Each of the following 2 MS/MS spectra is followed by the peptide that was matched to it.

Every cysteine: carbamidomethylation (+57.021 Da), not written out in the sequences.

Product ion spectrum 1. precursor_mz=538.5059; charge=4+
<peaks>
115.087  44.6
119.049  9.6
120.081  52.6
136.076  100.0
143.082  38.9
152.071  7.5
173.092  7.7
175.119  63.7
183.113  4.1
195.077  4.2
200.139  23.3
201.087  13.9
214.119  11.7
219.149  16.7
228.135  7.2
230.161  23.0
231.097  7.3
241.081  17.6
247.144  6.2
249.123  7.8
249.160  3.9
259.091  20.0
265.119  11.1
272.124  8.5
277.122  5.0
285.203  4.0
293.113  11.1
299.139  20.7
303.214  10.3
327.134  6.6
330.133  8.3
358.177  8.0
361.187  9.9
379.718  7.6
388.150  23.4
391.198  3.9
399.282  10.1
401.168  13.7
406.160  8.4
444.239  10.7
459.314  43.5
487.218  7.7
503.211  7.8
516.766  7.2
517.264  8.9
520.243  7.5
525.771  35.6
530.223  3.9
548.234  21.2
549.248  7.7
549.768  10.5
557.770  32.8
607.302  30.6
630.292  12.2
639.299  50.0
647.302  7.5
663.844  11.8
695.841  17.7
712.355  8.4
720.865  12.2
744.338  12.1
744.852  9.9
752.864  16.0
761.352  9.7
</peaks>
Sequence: AAEEFVNIYYETM[Oxidation]DKRR [confident]
Fragment assignments: 115.087 = a2 | 120.081 = immonium F | 136.076 = immonium Y | 143.082 = b2 | 173.092 = internal AE-CO | 175.119 = y1 | 200.139 = internal NI-CO | 201.087 = internal AE | 214.119 = internal VN | 219.149 = internal FV-CO | 228.135 = internal NI | 230.161 = y3²⁺ | 231.097 = internal ET | 241.081 = internal EE-H2O | 247.144 = internal FV | 259.091 = internal EE | 265.119 = internal YE-CO | 272.124 = b3 | 285.203 = internal KR | 293.113 = internal YE | 299.139 = internal YY-CO | 327.134 = internal YY | 361.187 = internal FVN | 388.150 = internal EEF-H2O | 391.198 = internal NIY | 401.168 = b4 | 406.160 = internal EEF | 459.314 = y3 | 520.243 = a5 | 525.771 = y8-CH4SO²⁺ | 530.223 = b5-H2O | 548.234 = b5 | 557.770 = y8²⁺ | 607.302 = y9-CH4SO²⁺ | 630.292 = y9-H2O²⁺ | 639.299 = y9²⁺ | 647.302 = b6 | 663.844 = y10-CH4SO²⁺ | 695.841 = y10²⁺ | 720.865 = y11-CH4SO²⁺ | 752.864 = y11²⁺ | 761.352 = b7

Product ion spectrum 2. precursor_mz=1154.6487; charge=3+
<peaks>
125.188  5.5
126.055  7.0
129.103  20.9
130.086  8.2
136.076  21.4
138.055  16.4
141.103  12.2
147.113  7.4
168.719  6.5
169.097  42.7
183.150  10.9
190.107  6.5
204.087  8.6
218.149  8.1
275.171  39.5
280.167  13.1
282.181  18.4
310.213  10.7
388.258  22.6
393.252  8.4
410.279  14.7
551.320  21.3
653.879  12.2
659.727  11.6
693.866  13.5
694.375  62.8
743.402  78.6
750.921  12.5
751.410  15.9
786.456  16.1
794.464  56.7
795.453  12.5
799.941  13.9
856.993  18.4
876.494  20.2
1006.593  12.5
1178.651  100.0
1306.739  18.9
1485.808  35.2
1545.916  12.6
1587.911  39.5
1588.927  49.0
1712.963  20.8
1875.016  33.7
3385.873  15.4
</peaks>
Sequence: VPISLSIDRLEFDLLYPAIKGDTIQLYLGAK [fairly confident]
Fragment assignments: 129.103 = y1-H2O | 130.086 = y1-NH3 | 136.076 = immonium Y | 141.103 = internal PA-CO | 147.113 = y1 | 169.097 = internal PA | 218.149 = y2 | 275.171 = y3 | 282.181 = internal PAI | 310.213 = b3 | 388.258 = y4 | 410.279 = internal PAIK | 551.320 = y5 | 653.879 = y12²⁺ | 743.402 = b13²⁺ | 794.464 = y15²⁺ | 799.941 = b14²⁺ | 1006.593 = y9 | 1178.651 = y11 | 1306.739 = y12 | 1485.808 = b13 | 1587.911 = y15 | 1588.927 = y15+i | 1875.016 = b16

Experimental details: The sample was sourced from Homo sapiens. Digestion was done with trypsin. The fragmentation method was HCD.